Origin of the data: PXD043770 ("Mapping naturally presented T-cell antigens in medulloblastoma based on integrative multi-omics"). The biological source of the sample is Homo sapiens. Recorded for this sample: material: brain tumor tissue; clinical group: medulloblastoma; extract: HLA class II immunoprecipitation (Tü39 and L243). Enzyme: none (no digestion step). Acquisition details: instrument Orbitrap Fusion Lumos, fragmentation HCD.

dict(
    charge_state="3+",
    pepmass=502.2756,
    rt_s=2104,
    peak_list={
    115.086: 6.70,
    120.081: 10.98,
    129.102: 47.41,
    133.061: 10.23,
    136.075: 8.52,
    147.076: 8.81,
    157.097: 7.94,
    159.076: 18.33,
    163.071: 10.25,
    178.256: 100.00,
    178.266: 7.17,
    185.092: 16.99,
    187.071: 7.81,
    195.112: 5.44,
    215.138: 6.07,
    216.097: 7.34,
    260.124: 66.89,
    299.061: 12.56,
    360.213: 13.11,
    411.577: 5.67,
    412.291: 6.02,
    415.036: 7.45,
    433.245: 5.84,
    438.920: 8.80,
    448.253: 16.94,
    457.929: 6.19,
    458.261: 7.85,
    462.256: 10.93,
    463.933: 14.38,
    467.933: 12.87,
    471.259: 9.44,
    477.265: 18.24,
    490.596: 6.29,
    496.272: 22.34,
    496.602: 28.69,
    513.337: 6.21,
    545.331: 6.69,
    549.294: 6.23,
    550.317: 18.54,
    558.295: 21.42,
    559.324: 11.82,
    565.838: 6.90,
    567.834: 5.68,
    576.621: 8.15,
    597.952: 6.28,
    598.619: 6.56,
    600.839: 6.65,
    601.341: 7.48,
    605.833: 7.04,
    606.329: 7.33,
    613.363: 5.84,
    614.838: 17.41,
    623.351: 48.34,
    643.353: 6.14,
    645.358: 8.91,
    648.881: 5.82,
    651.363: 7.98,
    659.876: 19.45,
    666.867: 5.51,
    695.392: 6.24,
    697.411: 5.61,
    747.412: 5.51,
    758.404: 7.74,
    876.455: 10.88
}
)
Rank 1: DAKRYIEKIQPSG (firm)
Modifications: none; Formula: C66H109N19O21; Calculated mass: 1503.8045 Da; Precursor error: +0.3 ppm; Backbone bonds with an ion: 7 of 12; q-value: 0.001; Source protein: Inter-alpha-trypsin inhibitor heavy chain H2 (ITIH2, P19823); Residues: 372-384; Order not shown by the fragments: K3-I6, K8-I9, S12-G13
Assignments: 136.08 (immonium Y), 159.08 (a2), 163.07 (y2), 187.07 (b2), 260.12 (y3), 463.93 (y12+++), 496.27 (parent-H2O+++), 496.60 (parent-NH3+++), 550.32 (b9-H2O++), 559.32 (b9++), 614.84 (b10-NH3++), 623.35 (b10++), 651.36 (y11-NH3++), 659.88 (y11++), 695.39 (y12++), 747.41 (b6), 758.40 (y7), 876.46 (b7)